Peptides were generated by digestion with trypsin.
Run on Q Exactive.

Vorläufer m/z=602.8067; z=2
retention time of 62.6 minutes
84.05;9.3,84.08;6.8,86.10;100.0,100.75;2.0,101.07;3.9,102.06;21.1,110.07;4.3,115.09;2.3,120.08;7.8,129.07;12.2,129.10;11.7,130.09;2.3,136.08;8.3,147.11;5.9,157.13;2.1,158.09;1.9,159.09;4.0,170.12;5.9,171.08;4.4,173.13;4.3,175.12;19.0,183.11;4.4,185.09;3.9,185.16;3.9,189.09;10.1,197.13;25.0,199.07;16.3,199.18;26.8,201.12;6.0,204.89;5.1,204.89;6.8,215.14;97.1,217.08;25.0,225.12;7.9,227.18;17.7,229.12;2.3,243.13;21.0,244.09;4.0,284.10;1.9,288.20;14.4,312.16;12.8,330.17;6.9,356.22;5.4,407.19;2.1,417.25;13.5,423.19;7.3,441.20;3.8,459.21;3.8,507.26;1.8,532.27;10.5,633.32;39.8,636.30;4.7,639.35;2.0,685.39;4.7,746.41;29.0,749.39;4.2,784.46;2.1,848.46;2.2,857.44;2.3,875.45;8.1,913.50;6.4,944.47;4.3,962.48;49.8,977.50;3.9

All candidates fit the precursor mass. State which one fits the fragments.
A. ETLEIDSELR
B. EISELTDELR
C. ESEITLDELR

EISELTDELR, choice B.

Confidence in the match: very high, 99%
Identified fragments: 175.12 -> y1; 288.20 -> y2; 417.25 -> y3; 532.27 -> y4; 633.32 -> y5; 746.41 -> y6; 875.45 -> y7; 962.48 -> y8; 243.13 -> b2; 330.17 -> b3; 459.21 -> b4; 158.09 -> y1-NH3; 857.44 -> y7-H2O; 944.47 -> y8-H2O; 225.12 -> b2-H2O; 312.16 -> b3-H2O; 441.20 -> b4-H2O; 102.06 -> a1; 215.14 -> a2; 173.13 -> int IS-CO; 183.11 -> int IS-H2O; 189.09 -> int SE-CO; 199.07 -> int SE-H2O; 201.12 -> int IS; 217.08 -> int SE; 84.05 -> imm. E-H2O; 86.10 -> imm. L/I